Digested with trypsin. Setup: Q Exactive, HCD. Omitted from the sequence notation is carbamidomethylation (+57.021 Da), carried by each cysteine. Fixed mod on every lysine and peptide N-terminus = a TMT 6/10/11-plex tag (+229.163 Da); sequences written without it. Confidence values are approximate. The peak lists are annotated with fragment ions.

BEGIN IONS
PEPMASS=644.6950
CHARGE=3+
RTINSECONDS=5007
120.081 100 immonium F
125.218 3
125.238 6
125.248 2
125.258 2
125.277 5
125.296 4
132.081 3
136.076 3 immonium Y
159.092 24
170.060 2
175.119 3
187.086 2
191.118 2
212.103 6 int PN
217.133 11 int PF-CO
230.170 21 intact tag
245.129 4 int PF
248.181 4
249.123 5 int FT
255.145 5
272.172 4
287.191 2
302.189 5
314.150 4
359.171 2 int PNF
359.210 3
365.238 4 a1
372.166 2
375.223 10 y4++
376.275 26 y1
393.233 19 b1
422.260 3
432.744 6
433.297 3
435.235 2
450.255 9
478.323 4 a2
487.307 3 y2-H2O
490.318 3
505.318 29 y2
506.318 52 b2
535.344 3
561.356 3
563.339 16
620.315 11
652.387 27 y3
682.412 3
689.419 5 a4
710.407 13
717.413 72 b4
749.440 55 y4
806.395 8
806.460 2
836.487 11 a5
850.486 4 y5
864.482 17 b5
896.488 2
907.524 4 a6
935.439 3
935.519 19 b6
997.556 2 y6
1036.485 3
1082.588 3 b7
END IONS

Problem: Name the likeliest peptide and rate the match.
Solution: YLPNFAFTPFEK
Confidence in the match: 99%
Alternatives: none in contention

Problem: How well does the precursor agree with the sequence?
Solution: The m/z should be 644.6939 in theory, so the error is +1.7 ppm.

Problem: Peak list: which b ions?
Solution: b1, b2, b4, b5, b6 and b7.